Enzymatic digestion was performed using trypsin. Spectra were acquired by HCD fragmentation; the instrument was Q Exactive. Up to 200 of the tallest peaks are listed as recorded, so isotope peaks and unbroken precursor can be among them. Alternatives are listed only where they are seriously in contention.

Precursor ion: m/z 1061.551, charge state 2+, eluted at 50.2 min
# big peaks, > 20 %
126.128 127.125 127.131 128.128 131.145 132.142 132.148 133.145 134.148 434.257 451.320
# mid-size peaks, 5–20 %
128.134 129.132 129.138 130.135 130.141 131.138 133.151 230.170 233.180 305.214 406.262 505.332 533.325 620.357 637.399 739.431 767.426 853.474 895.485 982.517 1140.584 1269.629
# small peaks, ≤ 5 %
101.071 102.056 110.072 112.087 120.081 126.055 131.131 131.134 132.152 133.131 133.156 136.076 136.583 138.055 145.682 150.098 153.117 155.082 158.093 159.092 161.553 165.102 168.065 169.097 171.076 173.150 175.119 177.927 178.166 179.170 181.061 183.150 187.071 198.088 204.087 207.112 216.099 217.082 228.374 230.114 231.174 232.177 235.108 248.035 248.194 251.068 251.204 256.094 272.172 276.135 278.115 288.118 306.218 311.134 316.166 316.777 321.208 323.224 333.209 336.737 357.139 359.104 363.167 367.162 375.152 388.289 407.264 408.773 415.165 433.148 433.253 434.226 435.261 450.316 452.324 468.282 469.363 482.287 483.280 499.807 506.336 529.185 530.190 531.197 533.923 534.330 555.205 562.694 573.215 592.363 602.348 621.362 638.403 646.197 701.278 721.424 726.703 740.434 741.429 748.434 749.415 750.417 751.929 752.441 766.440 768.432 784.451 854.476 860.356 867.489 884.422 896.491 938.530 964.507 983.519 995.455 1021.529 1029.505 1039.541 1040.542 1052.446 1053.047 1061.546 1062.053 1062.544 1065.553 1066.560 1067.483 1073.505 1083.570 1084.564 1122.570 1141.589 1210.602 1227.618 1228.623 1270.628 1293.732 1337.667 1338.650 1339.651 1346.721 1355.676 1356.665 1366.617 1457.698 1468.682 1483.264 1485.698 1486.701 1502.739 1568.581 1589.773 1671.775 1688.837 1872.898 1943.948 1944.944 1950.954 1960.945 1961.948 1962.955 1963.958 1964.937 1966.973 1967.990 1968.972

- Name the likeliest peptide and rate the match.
  [TMTpro]-EVSFQSTGESEWK[TMTpro]
Assignment confidence: 0.99

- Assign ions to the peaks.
  tag reporter: 128.128
tag reporter: 133.145
tag reporter: 132.142
tag reporter: 126.128
tag reporter: 131.145
tag reporter: 127.131
tag reporter: 132.148
tag reporter: 134.148
tag reporter: 127.125
b1: 434.257
y1: 451.320
tag reporter: 131.138
b2: 533.325
y2: 637.399
b3: 620.357
cleaved tag: 305.214
b5: 895.485
tag reporter: 128.134
b4: 767.426
tag reporter: 129.132
tag reporter: 133.151
tag reporter: 130.141
tag reporter: 130.135
y4: 853.474
a1: 406.262
tag reporter: 129.138
a4: 739.431
a2: 505.332
b8: 1140.584
b6: 982.517
b9: 1269.629
y6: 1039.541
b1 isotope: 435.261
b11: 1485.698
y8: 1227.618
y2 isotope: 638.403
imm F: 120.081
b5 isotope: 896.491
b4 isotope: 768.432
b3-H2O: 602.348
b8 isotope: 1141.589
b3 isotope: 621.362
imm W: 159.092
b4-H2O: 749.415
y1 isotope: 452.324
y3: 766.440
b10: 1356.665
y8 isotope: 1228.623
b2 isotope: 534.330
a5: 867.489
prec 2+: 1061.546
y4 isotope: 854.476
b11 isotope: 1486.701
b9 isotope: 1270.628
b6-H2O: 964.507
prec 2+ isotope: 1062.053
y6 isotope: 1040.542
a3: 592.363
b6 isotope: 983.519
b10-H2O: 1338.650
tag reporter: 132.152
a4 isotope: 740.434
y11: 1589.773
b7-H2O: 1065.553
imm Q: 101.071
b7 isotope: 1084.564
b7: 1083.570
y3-H2O: 748.434
b12: 1671.775
y12: 1688.837
prec-NH3 2+: 1053.047
a1 isotope: 407.264
internal FQ: 276.135
internal TGE: 288.118
internal STGE: 375.152
tag reporter: 131.134
internal QS-H2O: 198.088
y6-H2O: 1021.529
internal SFQ: 363.167
b7-H2O isotope: 1066.560
a11: 1457.698
b4-H2O isotope: 750.417
internal SF: 235.108
y9: 1355.676
internal ES: 217.082
b10-H2O isotope: 1339.651
internal GE: 187.071
y10: 1502.739
b8-H2O: 1122.570
internal SF-CO: 207.112
a2 isotope: 506.336
imm E: 102.056
b11-NH3: 1468.682
y9-H2O: 1337.667
cleaved tag isotope: 306.218
internal QS: 216.099
tag reporter: 133.156
tag reporter: 131.131

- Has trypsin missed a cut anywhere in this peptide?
  No site was missed.

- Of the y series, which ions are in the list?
  y1, y2, y3, y4, y6, y8, y9, y10, y11 and y12.